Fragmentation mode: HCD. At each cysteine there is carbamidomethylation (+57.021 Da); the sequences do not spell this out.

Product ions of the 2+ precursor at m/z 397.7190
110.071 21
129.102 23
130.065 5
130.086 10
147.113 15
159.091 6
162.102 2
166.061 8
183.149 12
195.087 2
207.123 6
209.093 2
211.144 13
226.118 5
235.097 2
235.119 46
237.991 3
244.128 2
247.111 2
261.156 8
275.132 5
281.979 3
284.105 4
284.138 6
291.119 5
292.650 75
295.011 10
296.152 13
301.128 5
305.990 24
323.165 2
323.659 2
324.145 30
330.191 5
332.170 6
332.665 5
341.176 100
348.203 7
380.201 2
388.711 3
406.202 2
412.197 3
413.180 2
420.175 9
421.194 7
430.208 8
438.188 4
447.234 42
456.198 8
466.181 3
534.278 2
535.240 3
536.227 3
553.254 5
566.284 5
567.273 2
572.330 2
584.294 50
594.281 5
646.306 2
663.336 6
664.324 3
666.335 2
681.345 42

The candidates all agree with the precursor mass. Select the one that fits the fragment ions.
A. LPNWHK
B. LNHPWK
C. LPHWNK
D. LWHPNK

C
How many b and y ions match? 6 for A, 3 for B, 10 for C and 5 for D.

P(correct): 99%
Interpreted peaks:
- Imm-H, 110.07
- y1-H2O+, 129.10
- y1-NH3+, 130.09
- y1+, 147.11
- Imm-W, 159.09
- a2+, 183.15
- int PH-CO, 207.12
- b2+, 211.14
- int PH, 235.12
- y2-NH3+, 244.13
- y2+, 261.16
- y4-NH3++, 284.14
- y4++, 292.65
- int HW-CO, 296.15
- int WN, 301.13
- int HW, 324.15
- b3-H2O+, 330.19
- y5-NH3++, 332.67
- y5++, 341.18
- b3+, 348.20
- prec-H2O++, 388.71
- y3-NH3+, 430.21
- int HWN, 438.19
- y3+, 447.23
- b4+, 534.28
- int PHWN, 535.24
- y4-H2O+, 566.28
- y4+, 584.29
- y5-NH3+, 664.32
- y5+, 681.35